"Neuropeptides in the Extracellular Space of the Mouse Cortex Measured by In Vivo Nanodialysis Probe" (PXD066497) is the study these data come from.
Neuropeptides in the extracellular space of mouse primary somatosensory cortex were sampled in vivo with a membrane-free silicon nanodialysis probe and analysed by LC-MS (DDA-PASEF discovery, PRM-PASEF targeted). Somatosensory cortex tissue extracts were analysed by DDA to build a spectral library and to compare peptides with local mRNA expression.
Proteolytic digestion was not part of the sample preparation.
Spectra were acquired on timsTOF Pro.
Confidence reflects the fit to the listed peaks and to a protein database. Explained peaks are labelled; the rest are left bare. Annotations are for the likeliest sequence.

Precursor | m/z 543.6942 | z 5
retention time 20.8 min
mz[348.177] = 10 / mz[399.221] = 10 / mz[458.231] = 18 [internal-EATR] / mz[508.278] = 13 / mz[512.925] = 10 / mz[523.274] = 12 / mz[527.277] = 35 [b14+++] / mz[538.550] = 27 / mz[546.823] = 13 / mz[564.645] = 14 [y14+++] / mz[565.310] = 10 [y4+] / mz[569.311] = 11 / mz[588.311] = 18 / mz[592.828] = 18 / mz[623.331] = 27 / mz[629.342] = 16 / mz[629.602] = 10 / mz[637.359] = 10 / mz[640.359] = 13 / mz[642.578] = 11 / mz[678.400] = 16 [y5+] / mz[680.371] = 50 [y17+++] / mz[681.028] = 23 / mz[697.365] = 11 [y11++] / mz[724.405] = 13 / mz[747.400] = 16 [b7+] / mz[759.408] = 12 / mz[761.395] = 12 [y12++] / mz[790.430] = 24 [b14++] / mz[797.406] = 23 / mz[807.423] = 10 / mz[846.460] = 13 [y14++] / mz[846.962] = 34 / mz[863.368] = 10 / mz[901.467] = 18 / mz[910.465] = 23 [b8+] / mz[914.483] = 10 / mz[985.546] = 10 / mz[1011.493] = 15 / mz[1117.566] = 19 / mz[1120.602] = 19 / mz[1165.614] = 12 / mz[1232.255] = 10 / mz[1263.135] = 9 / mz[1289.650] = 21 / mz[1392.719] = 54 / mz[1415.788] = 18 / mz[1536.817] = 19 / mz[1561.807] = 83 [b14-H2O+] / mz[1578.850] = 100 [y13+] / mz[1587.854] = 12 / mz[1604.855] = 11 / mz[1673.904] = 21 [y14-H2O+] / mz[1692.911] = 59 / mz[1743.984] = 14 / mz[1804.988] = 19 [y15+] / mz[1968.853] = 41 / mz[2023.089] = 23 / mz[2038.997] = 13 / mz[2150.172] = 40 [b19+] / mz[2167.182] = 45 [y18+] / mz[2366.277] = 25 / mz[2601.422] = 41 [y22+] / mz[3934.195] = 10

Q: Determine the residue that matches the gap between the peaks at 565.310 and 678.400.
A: The difference is 113.090, which corresponds to leucine or isoleucine (L/I), residue mass 113.084.

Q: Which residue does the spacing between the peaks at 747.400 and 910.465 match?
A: The gap comes to 163.065. The residue that fits is tyrosine (Y), residue mass 163.063.

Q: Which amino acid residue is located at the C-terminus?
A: S (serine).

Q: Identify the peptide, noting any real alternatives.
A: {"(+42.01)-ASFTVKAYLLGKEEATREIRRFS": "99%"}